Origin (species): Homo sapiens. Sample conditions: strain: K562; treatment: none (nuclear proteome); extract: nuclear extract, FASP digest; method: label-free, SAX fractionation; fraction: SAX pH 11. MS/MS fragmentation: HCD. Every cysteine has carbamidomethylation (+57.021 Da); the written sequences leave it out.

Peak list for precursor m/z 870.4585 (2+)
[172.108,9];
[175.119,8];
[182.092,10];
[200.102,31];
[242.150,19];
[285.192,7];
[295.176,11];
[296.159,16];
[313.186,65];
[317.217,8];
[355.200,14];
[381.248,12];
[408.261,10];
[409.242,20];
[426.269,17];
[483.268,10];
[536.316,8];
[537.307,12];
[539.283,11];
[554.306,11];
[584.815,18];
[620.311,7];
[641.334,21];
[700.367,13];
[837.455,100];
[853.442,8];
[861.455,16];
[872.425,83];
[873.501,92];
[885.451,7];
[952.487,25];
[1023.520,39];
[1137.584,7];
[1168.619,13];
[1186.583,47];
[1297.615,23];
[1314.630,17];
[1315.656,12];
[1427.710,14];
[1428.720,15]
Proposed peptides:
1. QALLQYADPVSAQHAK, 99%
Mods: none; Elemental formula: C77H122N22O24; Calculated mass: 1738.9002 Da; Error: +1.3 ppm; Share of listed intensity explained: 68%; Bond coverage: 10 of 15; From protein: Polypyrimidine tract-binding protein 1 (PTBP1, P26599); Location: 223-238; Taxon: Homo sapiens; Precursor neutral mass: 1738.902 Da; Order not shown by the fragments: Q1-A2, P9-V10, Q13-K16
Fragment assignments: 837.455: y8, 313.186: b3, 1186.583: y11, 1023.520: y10, 200.102: b2, 952.487: y9, 1297.615: y12-NH3, 641.334: y6, 409.242: b4-NH3, 242.150: LQ internal, 1314.630: y12, 426.269: b4, 296.159: b3-NH3, 861.455: precursor-H2O 2+, 1428.720: y13 iso1, 1427.710: y13, 700.367: b6-NH3, 537.307: b5-NH3, 295.176: b3-H2O, 554.306: y5, 483.268: y4, 408.261: b4-H2O, 182.092: b2-H2O, 172.108: a2, 536.316: b5-H2O, 285.192: a3, 620.311: PVSAQH internal, 885.451: b8-H2O